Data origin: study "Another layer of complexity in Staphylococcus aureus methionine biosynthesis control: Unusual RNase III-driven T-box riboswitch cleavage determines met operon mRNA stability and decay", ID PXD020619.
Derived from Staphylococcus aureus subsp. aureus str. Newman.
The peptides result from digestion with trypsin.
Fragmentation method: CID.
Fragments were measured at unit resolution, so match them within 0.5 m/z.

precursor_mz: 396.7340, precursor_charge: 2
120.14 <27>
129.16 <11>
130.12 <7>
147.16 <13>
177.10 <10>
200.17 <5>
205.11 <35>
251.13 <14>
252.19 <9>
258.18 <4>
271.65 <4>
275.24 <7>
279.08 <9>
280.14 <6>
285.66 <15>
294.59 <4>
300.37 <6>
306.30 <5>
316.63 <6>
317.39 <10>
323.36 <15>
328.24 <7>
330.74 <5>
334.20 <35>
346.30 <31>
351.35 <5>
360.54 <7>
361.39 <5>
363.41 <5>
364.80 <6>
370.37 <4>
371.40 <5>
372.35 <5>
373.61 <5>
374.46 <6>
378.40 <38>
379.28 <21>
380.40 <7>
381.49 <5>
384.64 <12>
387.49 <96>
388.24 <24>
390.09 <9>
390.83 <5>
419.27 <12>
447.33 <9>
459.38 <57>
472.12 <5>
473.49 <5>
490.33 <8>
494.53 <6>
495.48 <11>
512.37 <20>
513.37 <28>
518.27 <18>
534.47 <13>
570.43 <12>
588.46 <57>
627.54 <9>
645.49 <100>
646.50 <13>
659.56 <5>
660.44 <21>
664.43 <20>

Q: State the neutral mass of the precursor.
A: 791.453 Da, obtained as 2 × (m/z − 1.00728).

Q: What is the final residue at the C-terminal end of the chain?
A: Lysine (K)

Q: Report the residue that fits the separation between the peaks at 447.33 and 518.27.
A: Peak-to-peak difference 70.94; matches alanine (A), residue mass 71.04.

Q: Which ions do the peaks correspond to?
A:
- y1 +K, 147.16
- y2 +K, 275.24
- y3 +A, 346.30
- y4 +I, 459.38
- y5 +E, 588.46
- y6 +G, 645.49
- y6^2, 323.36
- b2 +FG, 205.11
- b3 +E, 334.20
- b4 +I, 447.33
- b5 +A, 518.27
- y1-H2O, 129.16
- y2-NH3, 258.18
- y3-H2O, 328.24
- y5-H2O, 570.43
- a2, 177.10
- a4, 419.27
- a5, 490.33
- prec-H2O^2, 387.49

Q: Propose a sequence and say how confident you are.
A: FGEIAKK
How sure: 0.99

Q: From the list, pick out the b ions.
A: b2, b3, b4 and b5.